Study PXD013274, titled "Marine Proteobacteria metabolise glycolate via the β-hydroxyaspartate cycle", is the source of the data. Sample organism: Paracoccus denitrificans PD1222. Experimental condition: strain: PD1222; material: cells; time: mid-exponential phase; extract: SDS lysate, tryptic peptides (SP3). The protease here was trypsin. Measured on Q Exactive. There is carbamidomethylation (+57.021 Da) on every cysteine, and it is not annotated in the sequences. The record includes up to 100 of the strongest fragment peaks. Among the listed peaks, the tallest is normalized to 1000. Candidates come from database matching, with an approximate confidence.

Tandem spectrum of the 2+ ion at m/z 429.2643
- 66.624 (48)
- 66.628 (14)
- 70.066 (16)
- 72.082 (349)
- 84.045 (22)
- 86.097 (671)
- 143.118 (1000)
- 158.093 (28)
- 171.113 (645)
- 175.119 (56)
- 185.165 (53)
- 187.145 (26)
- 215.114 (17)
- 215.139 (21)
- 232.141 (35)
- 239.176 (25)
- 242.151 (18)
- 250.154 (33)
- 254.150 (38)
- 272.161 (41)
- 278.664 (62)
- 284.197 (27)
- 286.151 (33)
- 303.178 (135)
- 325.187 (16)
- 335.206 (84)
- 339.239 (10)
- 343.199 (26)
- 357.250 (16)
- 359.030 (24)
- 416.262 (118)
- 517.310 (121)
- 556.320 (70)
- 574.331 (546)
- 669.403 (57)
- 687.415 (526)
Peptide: AVLGTIAGR (prob. 80%); alternatively AVIGTIAGR (prob. 20%)
These differ only by I and L, which have the same mass.
Measured neutral mass: 856.514 Da
Fragment ions (best match): 143.118 = a2, 86.097 = immonium L/I, 171.113 = b2, 574.331 = y6, 687.415 = y7, 72.082 = immonium V, 303.178 = y3, 517.310 = y5, 416.262 = y4, 335.206 = y7-H2O(2+), 556.320 = y6-H2O, 278.664 = y6-H2O(2+), 669.403 = y7-H2O, 175.119 = y1, 272.161 = int LGT, 254.150 = int LGT-H2O, 232.141 = y2, 250.154 = y5-H2O(2+), 286.151 = y3-NH3, 158.093 = y1-NH3, 284.197 = b3, 187.145 = int TI-CO, 343.199 = int GTIA, 215.139 = int TI, 242.151 = int IAG, 215.114 = y2-NH3